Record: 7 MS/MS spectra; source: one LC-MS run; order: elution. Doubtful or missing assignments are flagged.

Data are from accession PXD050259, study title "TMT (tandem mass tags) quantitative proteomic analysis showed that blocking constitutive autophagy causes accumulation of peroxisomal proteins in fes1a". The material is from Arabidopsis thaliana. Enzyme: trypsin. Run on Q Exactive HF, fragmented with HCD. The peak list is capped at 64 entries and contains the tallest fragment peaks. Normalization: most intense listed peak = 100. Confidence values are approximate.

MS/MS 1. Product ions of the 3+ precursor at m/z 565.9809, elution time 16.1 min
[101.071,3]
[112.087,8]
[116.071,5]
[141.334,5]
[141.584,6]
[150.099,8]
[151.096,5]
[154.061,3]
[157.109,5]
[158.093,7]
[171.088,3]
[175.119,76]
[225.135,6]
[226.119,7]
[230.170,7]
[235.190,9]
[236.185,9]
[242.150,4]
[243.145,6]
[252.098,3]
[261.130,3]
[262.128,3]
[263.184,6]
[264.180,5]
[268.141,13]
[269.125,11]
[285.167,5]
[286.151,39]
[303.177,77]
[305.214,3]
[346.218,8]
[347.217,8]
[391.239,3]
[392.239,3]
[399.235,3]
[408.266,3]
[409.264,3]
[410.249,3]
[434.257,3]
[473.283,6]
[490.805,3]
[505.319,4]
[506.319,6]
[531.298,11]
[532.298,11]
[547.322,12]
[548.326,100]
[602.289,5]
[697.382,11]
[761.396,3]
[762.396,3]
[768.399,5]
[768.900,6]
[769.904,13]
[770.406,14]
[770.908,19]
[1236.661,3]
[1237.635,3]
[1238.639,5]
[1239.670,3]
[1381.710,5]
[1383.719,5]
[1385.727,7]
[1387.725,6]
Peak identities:
175.119: y1
303.177: y2
602.289: y5
434.257: b1
490.805: b3²⁺
697.382: b7²⁺
157.109: y1-H2O
158.093: y1-NH3
285.167: y2-H2O
286.151: y2-NH3
101.071: imm. Q
112.087: imm. R-NH3
305.214: whole tag
Matches:
  [TMTpro]-ENK[TMTpro]NPSDQR [leaning]
Precursor neutral mass: 1694.921 Da

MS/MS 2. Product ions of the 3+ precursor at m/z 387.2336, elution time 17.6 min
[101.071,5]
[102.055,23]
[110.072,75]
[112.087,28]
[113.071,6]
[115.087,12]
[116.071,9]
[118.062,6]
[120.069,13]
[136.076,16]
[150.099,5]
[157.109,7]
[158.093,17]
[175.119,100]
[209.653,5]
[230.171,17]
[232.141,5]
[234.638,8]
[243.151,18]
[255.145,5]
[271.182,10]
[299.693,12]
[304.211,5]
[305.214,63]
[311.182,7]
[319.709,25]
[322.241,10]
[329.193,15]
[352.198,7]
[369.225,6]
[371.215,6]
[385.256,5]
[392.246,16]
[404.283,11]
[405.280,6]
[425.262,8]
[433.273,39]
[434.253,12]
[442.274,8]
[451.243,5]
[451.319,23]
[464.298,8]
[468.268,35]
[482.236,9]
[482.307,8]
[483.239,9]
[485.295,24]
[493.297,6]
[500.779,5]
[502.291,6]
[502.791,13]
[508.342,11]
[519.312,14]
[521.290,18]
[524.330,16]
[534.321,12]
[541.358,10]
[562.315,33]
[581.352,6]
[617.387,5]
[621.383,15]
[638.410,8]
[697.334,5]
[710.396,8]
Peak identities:
175.119: y1
485.295: y4
243.151: y4²⁺
299.693: y5²⁺
433.273: b1
562.315: b2
157.109: y1-H2O
158.093: y1-NH3
371.215: y3-NH3
468.268: y4-NH3
234.638: y4-NH3²⁺
581.352: y5-NH3
710.396: y6-NH3
405.280: a1
534.321: a2
311.182: int PGR
101.071: imm. Q
102.055: imm. E
112.087: imm. R-NH3
305.214: whole tag
Matches:
  [TMTpro]-QELPGRR [leaning]
Precursor neutral mass: 1158.679 Da

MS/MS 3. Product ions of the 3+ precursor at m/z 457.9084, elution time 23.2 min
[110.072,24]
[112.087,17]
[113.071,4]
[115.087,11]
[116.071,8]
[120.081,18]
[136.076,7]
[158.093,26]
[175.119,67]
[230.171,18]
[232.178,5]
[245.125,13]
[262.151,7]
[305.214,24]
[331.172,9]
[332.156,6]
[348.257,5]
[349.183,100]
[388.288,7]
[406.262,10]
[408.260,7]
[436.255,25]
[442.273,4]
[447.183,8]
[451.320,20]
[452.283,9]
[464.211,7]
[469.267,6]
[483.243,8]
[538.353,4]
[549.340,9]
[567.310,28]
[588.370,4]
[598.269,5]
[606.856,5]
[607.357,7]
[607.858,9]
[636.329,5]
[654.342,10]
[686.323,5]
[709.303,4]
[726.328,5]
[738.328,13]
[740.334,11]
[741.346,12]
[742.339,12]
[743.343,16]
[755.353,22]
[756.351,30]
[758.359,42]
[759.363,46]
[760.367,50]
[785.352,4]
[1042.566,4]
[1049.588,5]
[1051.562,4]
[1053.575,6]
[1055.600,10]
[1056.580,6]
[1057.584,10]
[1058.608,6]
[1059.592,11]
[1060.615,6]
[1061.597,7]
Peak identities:
175.119: y1
483.243: y4
598.269: y5
726.328: y6
436.255: b1
549.340: b2
158.093: y1-NH3
709.303: y6-NH3
408.260: a1
110.072: imm. H
112.087: imm. R-NH3
305.214: whole tag
Matches:
  [TMTpro]-MIPQDGNHR [fairly confident]
PTMs: a TMTpro tag on the N-terminus
Monoisotopic mass: 1370.7050 Da
Precursor neutral mass: 1370.703 Da

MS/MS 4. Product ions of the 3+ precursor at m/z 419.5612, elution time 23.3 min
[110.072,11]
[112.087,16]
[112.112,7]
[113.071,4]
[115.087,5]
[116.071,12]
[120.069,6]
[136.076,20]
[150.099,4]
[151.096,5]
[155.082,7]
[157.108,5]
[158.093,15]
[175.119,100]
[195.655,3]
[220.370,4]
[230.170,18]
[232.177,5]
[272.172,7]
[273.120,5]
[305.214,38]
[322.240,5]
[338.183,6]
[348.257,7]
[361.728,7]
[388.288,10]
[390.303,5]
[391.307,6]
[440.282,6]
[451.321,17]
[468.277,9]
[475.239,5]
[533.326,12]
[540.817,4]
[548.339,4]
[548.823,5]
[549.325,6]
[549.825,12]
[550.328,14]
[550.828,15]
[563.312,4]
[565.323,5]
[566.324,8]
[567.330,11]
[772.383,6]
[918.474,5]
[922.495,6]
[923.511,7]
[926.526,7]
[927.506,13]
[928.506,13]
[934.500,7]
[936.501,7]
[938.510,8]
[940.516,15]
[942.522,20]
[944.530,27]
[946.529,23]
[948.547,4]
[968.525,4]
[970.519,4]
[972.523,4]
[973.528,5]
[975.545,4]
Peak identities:
175.119: y1
338.183: y2
475.239: y3
468.277: b1
157.108: y1-H2O
158.093: y1-NH3
772.383: y6-NH3
440.282: a1
110.072: imm. H
112.087: imm. R-NH3
136.076: imm. Y
305.214: whole tag
Matches:
  [TMTpro]-YQSVHYR [tentative]
Precursor neutral mass: 1255.662 Da

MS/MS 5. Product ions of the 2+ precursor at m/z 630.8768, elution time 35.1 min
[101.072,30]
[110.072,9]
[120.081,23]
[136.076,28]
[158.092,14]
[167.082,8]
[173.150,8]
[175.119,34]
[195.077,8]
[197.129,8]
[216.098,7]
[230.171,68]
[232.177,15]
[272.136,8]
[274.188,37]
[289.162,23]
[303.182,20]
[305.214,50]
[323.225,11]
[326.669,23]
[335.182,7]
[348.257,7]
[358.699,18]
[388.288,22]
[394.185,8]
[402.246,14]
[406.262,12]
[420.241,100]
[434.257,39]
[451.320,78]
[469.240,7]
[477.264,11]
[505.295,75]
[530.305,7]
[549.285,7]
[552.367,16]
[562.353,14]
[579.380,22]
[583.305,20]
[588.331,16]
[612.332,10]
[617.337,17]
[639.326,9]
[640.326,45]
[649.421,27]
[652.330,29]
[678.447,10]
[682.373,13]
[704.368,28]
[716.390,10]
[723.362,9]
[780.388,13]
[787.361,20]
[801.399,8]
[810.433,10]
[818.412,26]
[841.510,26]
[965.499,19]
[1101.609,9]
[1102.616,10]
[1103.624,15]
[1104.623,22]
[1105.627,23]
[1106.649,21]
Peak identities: none made
Matches: no reliable match
Precursor neutral mass: 1259.739 Da
Some peaks fit a peptide that may have been co-isolated: [TMTpro]-EAM[Oxidation]QM[Oxidation]FNSSQIGGR (3+, m/z 631.30): y1 175.119, y3 289.162, y4 402.246, b2 505.295, y5 530.305, y6 617.337, b3 652.330, y7 704.368, b4 780.388, y8 818.412

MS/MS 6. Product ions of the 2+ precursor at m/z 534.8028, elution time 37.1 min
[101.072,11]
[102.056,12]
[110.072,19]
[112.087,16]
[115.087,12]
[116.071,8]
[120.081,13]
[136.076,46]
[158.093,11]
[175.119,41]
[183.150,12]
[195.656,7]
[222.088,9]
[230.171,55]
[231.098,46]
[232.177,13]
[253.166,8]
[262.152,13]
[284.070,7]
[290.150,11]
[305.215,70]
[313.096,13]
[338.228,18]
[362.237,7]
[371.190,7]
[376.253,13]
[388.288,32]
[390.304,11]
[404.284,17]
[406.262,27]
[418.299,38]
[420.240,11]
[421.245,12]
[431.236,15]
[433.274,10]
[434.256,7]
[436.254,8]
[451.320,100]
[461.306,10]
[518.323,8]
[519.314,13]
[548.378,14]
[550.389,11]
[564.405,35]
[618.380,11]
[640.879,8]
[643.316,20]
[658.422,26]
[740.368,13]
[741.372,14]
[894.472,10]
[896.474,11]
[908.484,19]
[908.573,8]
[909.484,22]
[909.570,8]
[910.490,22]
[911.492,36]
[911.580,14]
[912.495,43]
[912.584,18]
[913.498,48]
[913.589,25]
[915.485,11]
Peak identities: none made
Matches: no reliable match
Precursor neutral mass: 1067.591 Da

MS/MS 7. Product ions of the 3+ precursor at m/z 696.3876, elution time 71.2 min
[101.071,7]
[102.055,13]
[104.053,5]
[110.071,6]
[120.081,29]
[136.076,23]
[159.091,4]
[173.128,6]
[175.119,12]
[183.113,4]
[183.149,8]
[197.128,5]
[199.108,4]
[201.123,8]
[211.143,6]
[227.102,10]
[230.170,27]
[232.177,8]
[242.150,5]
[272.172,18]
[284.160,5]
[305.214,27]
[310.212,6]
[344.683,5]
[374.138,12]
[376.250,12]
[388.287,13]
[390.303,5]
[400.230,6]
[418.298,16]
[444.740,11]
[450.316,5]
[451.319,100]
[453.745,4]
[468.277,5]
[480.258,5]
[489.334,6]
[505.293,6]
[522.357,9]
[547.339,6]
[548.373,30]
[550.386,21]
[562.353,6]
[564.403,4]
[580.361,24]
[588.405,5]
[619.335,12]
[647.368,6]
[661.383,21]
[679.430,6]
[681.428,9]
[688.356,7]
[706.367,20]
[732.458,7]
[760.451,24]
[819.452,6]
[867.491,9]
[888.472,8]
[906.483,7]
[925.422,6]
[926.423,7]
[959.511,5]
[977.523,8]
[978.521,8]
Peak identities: none made
Matches: not identified
Precursor neutral mass: 2086.141 Da
Some peaks fit a peptide that may have been co-isolated: [TMTpro]-AENSLSALQGEMVK[TMTpro] (3+, m/z 695.72): y1 451.319, b2 505.293, y2 550.386, b3 619.335, y3 681.428, b4 706.367, b5 819.452, y5 867.491, b6 906.483, b7 977.523